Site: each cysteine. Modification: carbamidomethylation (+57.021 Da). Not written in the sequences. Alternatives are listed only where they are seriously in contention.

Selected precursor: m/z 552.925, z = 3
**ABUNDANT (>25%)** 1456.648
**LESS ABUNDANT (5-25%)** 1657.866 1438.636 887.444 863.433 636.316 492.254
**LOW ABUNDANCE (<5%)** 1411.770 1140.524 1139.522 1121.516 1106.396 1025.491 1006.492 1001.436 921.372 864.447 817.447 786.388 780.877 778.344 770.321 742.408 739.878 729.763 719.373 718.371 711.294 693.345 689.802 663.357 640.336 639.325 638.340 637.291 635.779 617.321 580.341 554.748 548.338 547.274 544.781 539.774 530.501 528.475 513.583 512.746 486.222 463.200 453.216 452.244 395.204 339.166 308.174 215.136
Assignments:
395.204 → y3
486.222 → y11³⁺
492.254 → y4
512.746 → y8²⁺
635.779 → y10²⁺
639.325 → y5
770.321 → b6
786.388 → y6
887.444 → y7
1006.492 → y8-H2O
1121.516 → y9-H2O
1139.522 → y9
1438.636 → y11-H2O
1456.648 → y11
Likeliest peptide: TVWMDHTFFPGYR (secure, 99%)
Chemical formula: C79H105N19O19S
Theoretical neutral mass: 1655.7555 Da
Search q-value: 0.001
Taxon: Mus musculus

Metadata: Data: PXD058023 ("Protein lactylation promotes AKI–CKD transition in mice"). Sample: Mus musculus. The study asks whether protein lactylation drives the transition from acute kidney injury to chronic kidney disease in mice. Severe and moderate ischemic AKI models (35 or 25 min bilateral renal ischemia) were compared, and the lactylome of kidney tissue was profiled over time after injury. Peptides were generated by digestion with trypsin. Source instrument: timsTOF Pro. Peaks come from MaxQuant's processed lists, in which most multiply charged fragments are given as 1+.